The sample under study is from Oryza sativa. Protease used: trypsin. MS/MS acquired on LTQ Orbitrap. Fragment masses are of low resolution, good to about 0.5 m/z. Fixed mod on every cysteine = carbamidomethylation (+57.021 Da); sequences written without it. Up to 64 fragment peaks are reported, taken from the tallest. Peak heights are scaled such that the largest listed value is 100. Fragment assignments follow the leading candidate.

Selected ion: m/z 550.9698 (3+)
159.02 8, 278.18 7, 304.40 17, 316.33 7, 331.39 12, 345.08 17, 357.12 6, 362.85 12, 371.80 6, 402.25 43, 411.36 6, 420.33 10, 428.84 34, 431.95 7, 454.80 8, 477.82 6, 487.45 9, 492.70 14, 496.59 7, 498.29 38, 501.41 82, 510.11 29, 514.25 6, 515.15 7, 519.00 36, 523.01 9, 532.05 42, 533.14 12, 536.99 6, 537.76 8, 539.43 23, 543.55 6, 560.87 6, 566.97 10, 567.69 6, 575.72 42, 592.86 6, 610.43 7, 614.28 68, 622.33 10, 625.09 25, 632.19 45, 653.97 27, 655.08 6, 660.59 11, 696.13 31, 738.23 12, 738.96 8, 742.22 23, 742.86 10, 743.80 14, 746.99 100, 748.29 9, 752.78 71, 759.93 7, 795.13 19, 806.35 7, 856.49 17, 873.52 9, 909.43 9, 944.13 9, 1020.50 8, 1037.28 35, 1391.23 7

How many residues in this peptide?
Residue count: 15.

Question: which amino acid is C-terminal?
Lysine, K.

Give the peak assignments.
331.39 = y3; 402.25 = y4; 501.41 = y5; 614.28 = y6; 742.22 = y7; 371.80 = y7++; 856.49 = y8; 428.84 = y8++; 610.43 = y11++; 653.97 = y12++; 746.99 = y13++; 345.08 = b3; 431.95 = b4; 632.19 = b6; 795.13 = b7; 909.43 = b8; 1037.28 = b9; 519.00 = b9++; 575.72 = b10++; 625.09 = b11++; 660.59 = b12++; 696.13 = b13++; 752.78 = b14++; 566.97 = b10-H2O++; 743.80 = b14-H2O++; 510.11 = y9++ or b9-H2O++

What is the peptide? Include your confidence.
SAWSEAYNQLVAAIK
Confidence: firm